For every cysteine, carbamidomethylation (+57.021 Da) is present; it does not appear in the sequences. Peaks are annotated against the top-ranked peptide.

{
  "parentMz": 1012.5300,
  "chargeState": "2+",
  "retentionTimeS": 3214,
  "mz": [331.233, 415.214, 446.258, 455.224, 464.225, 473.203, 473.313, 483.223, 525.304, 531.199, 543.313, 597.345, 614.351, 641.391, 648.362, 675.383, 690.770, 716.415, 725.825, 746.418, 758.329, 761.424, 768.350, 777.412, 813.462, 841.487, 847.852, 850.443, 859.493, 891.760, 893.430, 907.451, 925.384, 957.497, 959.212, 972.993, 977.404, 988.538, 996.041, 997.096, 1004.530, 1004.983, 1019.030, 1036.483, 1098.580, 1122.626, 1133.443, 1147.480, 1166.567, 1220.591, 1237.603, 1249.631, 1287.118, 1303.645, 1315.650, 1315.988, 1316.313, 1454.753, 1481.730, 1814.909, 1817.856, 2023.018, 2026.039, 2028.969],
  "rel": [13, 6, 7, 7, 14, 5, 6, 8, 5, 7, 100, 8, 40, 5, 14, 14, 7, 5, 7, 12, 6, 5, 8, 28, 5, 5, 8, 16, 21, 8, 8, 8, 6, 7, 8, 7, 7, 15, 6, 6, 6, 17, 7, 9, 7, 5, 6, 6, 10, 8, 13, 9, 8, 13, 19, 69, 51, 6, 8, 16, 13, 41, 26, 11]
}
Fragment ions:
331.233 y3 +AIK
446.258 y4 +N[+0.9840]
543.313 y5 +P
614.351 y6 +A
777.412 y7 +Y
473.313 b4
859.493 b8
988.538 b9 +E
1481.730 b13
841.487 b8-18
1098.580 b10-18
Interpretation: IVIFSDLAEQMYAPN[+0.9840]AIK (fairly high)
Formula: C93H146N20O28S
Precursor error: +5.8 ppm
Share of listed intensity explained: 29%
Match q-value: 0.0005

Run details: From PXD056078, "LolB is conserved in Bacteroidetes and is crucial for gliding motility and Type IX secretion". The biological material was derived from Flavobacterium johnsoniae. Enzyme: trypsin. The data come from timsTOF Pro.